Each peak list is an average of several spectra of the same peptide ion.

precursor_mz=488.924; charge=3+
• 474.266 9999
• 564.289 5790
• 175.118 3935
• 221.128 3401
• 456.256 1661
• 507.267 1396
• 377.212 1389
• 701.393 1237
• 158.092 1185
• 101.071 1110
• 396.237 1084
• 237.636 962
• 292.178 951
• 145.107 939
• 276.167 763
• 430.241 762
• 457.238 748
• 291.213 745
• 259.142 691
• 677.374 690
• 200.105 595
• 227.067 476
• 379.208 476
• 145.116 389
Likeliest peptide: [iTRAQ4plex]-FSQGLAQDPTTR
Reliability: 99%
Alternative assignments: n/a
Mods: an iTRAQ 4-plex tag on the N-terminus
Monoisotopic mass: 1463.7490 Da
Share of listed intensity explained: 80%
Organism: Arabidopsis thaliana
Order not shown by the fragments: A6-D8
Explained peaks: y1 at 175.118; y2 at 276.167; y3 at 377.212; y4 at 474.266; y4++ at 237.636; b1 at 292.178; b2 at 379.208; b3 at 507.267; b4 at 564.289; b5 at 677.374; y1-NH3 at 158.092; y2-NH3 at 259.142; y4-H2O at 456.256; y4-NH3 at 457.238; int. AQ at 200.105; imm Q at 101.071; intact tag at 145.107

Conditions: The sample derives from Arabidopsis thaliana. MS/MS fragmentation: HCD.